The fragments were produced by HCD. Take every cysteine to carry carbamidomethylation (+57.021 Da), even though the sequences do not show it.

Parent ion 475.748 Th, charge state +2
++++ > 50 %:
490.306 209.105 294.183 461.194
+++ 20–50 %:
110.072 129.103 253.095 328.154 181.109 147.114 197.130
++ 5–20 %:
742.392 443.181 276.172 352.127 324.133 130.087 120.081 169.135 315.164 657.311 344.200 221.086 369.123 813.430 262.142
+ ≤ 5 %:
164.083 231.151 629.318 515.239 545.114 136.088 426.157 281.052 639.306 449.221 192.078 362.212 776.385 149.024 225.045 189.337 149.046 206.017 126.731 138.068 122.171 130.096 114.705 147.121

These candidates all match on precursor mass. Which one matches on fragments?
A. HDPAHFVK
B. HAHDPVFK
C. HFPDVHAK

The answer is HAHDPVFK, option B.

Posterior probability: 98%
Explained peaks: [(147.114, "y1"), (294.183, "y2"), (490.306, "y4"), (742.392, "y6"), (813.430, "y7"), (209.105, "b2"), (461.194, "b4"), (657.311, "b6"), (129.103, "y1-H2O"), (130.087, "y1-NH3"), (276.172, "y2-H2O"), (328.154, "b3-H2O"), (443.181, "b4-H2O"), (639.306, "b6-H2O"), (181.109, "a2"), (629.318, "a6"), (169.135, "int PV-CO"), (197.130, "int PV"), (253.095, "int HD"), (324.133, "int AHD"), (344.200, "int PVF"), (449.221, "int HDPV"), (110.072, "H immonium"), (120.081, "F immonium")]